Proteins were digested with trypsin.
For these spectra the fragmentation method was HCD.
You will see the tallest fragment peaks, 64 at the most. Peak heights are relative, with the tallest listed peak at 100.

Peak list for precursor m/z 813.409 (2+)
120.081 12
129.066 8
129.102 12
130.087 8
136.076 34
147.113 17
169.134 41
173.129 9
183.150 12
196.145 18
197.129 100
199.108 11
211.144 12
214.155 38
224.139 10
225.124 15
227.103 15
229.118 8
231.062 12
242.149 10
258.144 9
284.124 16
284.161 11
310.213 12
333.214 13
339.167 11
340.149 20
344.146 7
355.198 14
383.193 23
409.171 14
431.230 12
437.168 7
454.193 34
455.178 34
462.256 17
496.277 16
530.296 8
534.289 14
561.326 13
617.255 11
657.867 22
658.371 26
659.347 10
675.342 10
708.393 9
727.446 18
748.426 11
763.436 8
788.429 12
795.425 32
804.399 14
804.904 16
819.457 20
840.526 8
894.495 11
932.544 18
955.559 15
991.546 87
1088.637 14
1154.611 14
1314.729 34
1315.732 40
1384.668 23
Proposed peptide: QLDDYPVSFVESVK - secure
Modified residues: none
Molecular formula: C74H112N16O25
Calculated mass: 1624.7985 Da
Explained intensity: 61%
Backbone bonds with an ion: 10 of 13
Precursor neutral mass: 1624.803 Da
Cleavage: one end was not made by the enzyme
Residues whose order the peaks leave open: Q1-L2, S12-V13
Fragment assignments:
120.081 12 immonium F
129.066 8 ?
129.102 12 y1-H2O
130.087 8 y1-NH3
136.076 34 immonium Y
147.113 17 y1
169.134 41 internal PV-CO
173.129 9 ?
183.150 12 ?
196.145 18 ?
197.129 100 internal PV
199.108 11 ?
211.144 12 ?
214.155 38 a2
224.139 10 b2-H2O
225.124 15 b2-NH3
227.103 15 ?
229.118 8 internal LD
231.062 12 internal DD
242.149 10 b2
258.144 9 ?
284.124 16 ?
284.161 11 internal PVS
310.213 12 ?
333.214 13 y3
339.167 11 b3-H2O
340.149 20 b3-NH3
344.146 7 internal LDD
355.198 14 ?
383.193 23 ?
409.171 14 ?
431.230 12 internal PVSF
437.168 7 ?
454.193 34 b4-H2O
455.178 34 b4-NH3
462.256 17 y4
496.277 16 y9++
530.296 8 internal PVSFV
534.289 14 ?
561.326 13 y5
617.255 11 b5-H2O
657.867 22 ?
658.371 26 ?
659.347 10 ?
675.342 10 ?
708.393 9 y6
727.446 18 ?
748.426 11 ?
763.436 8 ?
788.429 12 ?
795.425 32 y7
804.399 14 precursor-H2O++
804.904 16 precursor-H2O++ isotope
819.457 20 ?
840.526 8 ?
894.495 11 y8
932.544 18 ?
955.559 15 ?
991.546 87 y9
1088.637 14 ?
1154.611 14 y10
1314.729 34 ?
1315.732 40 ?
1384.668 23 y12